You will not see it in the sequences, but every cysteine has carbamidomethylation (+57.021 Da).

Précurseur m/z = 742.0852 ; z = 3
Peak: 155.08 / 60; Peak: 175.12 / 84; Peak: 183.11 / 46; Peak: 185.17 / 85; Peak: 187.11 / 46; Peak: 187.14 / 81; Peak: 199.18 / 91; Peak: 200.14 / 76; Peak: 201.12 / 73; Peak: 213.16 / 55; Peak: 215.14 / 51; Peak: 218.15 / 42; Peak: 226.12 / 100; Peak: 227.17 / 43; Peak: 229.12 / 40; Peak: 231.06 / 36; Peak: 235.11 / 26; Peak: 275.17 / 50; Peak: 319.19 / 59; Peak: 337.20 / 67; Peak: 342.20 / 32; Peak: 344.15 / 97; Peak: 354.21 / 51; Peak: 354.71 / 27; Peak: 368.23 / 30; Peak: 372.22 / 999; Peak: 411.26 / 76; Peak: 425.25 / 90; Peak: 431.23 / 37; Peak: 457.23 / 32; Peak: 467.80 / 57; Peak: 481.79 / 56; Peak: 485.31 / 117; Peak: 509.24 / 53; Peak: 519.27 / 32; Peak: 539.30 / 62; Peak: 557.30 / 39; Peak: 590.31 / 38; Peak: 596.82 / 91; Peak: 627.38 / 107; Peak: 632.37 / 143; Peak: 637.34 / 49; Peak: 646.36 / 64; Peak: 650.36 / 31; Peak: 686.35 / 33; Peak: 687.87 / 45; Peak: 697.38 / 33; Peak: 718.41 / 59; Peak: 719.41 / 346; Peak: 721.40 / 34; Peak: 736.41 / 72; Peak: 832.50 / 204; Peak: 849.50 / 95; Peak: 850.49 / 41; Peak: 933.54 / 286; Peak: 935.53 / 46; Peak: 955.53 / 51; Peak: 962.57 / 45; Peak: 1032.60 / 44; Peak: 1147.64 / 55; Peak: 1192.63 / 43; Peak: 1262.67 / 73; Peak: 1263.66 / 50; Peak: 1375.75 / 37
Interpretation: KAHGDKVILDDVTLSFLPGAK
Confidence in the match: 99%
Formula: C101H166N26O30
Monoisotopic mass: 2223.2263 Da
Cleavages seen: 17 of 20
Protein match: Energy-dependent translational throttle protein EttA (ettA, A0ABY6I5B5)
Species: Streptomyces peucetius
Measured neutral mass: 2223.234 Da
Stretches of unproven order: K1-A2, G4-D5, A20-K21
Fragment annotation:
y4: 372.22
y7: 719.41
y9: 933.54
y8: 832.50
y6: 632.37
y5: 485.31
PGA internal: 226.12
LDD internal: 344.15
b8: 849.50
IL-CO internal: 199.18
b11 2+: 596.82
b8 2+: 425.25
VI-CO internal: 185.17
TL-CO internal: 187.14
b2: 200.14
y12: 1262.67
y2-NH3: 201.12
b7: 736.41
b3: 337.20
b12 2+: 646.36
b10 2+: 539.30
PG internal: 155.08
b3-H2O: 319.19
b7-H2O: 718.41
b9 2+: 481.79
y11: 1147.64
VI internal: 213.16
b5: 509.24
y4-H2O: 354.21
TL internal: 215.14
y3: 275.17
b6: 637.34
y18-H2O 2+: 935.53
b2-NH3: 183.11
b9: 962.57
b13-H2O 2+: 687.87
y10: 1032.60
IL internal: 227.17
b11: 1192.63
y2: 218.15
LD internal: 229.12
y13: 1375.75
DD internal: 231.06
ILD internal: 342.20
ILDD internal: 457.23
SF internal: 235.11

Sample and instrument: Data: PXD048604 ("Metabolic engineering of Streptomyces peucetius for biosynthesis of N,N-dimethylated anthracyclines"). Species of origin: Streptomyces peucetius subsp. caesius. enzyme=trypsin. Instrument: Q Exactive HF (fragmentation by HCD).